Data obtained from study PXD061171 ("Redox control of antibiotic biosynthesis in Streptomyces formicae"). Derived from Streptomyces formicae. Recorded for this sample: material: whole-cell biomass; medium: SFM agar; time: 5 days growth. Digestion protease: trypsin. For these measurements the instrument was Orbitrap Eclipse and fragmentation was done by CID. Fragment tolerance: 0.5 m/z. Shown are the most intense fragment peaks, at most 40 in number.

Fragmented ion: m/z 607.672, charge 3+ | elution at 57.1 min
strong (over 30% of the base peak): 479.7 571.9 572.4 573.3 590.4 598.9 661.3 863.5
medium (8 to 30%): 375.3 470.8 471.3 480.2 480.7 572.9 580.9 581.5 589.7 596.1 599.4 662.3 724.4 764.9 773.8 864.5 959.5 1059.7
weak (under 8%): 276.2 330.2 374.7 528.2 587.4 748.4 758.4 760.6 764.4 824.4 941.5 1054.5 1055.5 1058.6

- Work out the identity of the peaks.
  276.2 (y2), 375.3 (y3), 661.3 (y6), 760.6 (y7), 479.7 (y9^2), 748.4 (b5), 863.5 (b6), 580.9 (b9^2), 773.8 (b13^2), 587.4 (y5-17), 941.5 (y9-17), 470.8 (y9-18^2), 1055.5 (y10-18), 528.2 (y10-18^2), 599.4 (y12-18^2), 571.9 (b9-18^2), 764.4 (b13-18^2), 662.3 (y6 13C), 864.5 (b6 13C)

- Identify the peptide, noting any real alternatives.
  (+304.21)-ITSAADPTVGQTVTR, 0.99

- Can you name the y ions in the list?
  y2, y3, y6, y7 and y9.

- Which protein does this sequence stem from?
  Serine protease (KY5_1625c, A0A291Q580), residues 200 to 214.

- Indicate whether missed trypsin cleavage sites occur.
  Count: 0.

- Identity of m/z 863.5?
  The identity of the m/z 863.5 peak is b6: the first 6 residues (ITSAAD), charge 1+.